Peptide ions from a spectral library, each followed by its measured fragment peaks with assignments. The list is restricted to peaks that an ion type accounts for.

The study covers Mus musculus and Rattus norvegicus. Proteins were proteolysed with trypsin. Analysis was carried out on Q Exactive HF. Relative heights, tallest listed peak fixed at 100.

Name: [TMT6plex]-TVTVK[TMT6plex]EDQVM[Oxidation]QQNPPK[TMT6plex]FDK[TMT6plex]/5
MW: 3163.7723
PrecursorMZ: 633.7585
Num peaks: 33
230.169 93 intact tag
243.108 5 int QN
276.100 5 int M[Oxidation]Q
331.215 19 b1
376.273 38 y1
397.247 20 y6^3
402.290 5 a2
430.283 18 b2
487.306 7 int K[TMT6plex]E
491.302 5 y2
494.331 26 b5^2
513.322 6 b3-H2O
531.330 15 b3
546.841 46 y5^2
558.852 13 b6^2
595.367 100 y6^2
602.331 5 int K[TMT6plex]ED
616.365 59 b7^2
621.346 5 y3-NH3
630.401 5 b4
638.367 8 y3
643.880 5 y7-NH3^2
652.388 42 y7^2
680.394 69 b8^2
707.904 8 y8-NH3^2
721.420 5 b9-NH3^2
729.928 48 b9^2
771.447 6 y9-H2O^2
771.937 14 y9-NH3^2
780.443 8 y9^2
803.446 27 b10^2
814.465 5 int PPK[TMT6plex]FD
867.475 9 b11^2
Confidence in the match: secure, 99%